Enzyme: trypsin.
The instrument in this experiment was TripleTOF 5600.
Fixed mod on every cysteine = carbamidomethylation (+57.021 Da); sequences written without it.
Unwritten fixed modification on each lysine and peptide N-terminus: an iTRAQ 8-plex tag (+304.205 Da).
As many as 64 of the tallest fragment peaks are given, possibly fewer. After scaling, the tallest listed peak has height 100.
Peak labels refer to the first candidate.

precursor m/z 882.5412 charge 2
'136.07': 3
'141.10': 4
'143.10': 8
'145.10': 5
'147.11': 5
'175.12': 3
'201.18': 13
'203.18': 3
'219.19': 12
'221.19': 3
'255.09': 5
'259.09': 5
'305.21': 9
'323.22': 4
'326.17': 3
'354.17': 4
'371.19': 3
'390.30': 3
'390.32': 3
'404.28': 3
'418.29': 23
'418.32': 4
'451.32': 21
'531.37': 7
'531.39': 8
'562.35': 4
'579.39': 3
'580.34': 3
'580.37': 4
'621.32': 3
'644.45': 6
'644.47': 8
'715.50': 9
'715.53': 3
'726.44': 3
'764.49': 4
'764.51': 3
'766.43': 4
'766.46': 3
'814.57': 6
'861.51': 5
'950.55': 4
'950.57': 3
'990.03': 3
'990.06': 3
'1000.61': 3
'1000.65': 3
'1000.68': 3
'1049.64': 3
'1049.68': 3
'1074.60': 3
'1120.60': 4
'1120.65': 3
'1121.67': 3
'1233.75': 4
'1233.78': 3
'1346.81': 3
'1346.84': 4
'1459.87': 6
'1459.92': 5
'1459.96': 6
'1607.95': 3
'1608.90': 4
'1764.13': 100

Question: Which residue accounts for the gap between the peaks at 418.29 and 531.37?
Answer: For a gap of 113.08, the match is leucine or isoleucine (L/I), with residue mass 113.08.

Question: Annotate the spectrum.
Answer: 451.32 is y1, 580.37 is y2, 764.49 is y4, 950.55 is y6, 1120.65 is y8, 1233.75 is y9, 1346.81 is y10, 418.29 is b1, 531.37 is b2, 644.47 is b3, 715.50 is b4, 814.57 is b5, 1000.65 is b7, 562.35 is y2-18, 861.51 is y5-18, 390.30 is a1, 371.19 is internal-ADAL, 305.21 is cleaved tag

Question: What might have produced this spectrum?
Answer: ILLAVADALEK
Probability: 0.99

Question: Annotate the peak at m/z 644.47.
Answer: m/z 644.47 is due to b3, that is, the first 3 residues (ILL), charge 1+.